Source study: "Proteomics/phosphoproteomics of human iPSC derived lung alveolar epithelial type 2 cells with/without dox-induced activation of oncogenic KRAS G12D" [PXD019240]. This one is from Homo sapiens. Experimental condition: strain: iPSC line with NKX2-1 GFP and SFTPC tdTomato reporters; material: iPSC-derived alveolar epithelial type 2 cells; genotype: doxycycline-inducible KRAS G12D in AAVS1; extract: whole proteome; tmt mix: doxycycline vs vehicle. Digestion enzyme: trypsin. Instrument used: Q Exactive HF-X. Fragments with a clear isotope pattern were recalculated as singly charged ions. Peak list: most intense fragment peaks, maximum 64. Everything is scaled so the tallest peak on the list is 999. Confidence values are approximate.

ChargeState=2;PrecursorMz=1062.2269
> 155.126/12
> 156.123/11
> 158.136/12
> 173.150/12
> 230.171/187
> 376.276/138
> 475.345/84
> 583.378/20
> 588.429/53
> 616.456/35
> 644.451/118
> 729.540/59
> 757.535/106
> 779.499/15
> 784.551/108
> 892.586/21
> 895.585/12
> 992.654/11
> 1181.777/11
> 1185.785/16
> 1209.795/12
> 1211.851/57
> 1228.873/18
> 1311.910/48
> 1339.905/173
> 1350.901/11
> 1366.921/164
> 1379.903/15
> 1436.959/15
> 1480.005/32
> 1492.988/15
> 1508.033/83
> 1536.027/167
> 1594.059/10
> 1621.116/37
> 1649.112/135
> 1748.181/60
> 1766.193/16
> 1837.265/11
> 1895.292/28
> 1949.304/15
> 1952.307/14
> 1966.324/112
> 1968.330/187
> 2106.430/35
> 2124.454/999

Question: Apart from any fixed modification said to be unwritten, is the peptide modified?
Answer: Yes, this peptide has a TMT 6/10/11-plex tag on the N-terminus, a TMT 6/10/11-plex tag on K2, a TMT 6/10/11-plex tag on K5 and a TMT 6/10/11-plex tag on K11.

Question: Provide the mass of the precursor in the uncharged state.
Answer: Mass (neutral) 2122.439 Da, computed as (m/z − 1.00728) × 2.

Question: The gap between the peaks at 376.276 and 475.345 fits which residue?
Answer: Observed 99.069, residue mass 99.068, matched to valine (V).

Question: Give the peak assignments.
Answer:
cleaved tag: 230.171
y1: 376.276
y2: 475.345
internal PK(+229.16)Q: 583.378
y3: 588.429
a2: 616.456
b2: 644.451
a3: 729.540
b3: 757.535
internal PK(+229.16)QPV: 779.499
y5: 784.551
internal PK(+229.16)QPVI: 892.586
y6-NH3: 895.585
b5: 1211.851
a6: 1311.910
b6: 1339.905
y8: 1366.921
b7: 1436.959
y9: 1480.005
a8: 1508.033
b8: 1536.027
a9: 1621.116
b9: 1649.112
b10: 1748.181
y10: 1837.265

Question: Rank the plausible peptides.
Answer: (+229.16)-GK(+229.16)LPK(+229.16)QPVIVK(+229.16)
How sure: 99%
Alternative assignments: none

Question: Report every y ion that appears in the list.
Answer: y1, y2, y3, y5, y8, y9 and y10.

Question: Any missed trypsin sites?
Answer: 2, after K2 and K5.

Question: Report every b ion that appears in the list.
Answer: b2, b3, b5, b6, b7, b8, b9 and b10.

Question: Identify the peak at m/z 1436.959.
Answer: m/z 1436.959 corresponds to b7, i.e. the first 7 residues (GKLPKQP), charge 1+.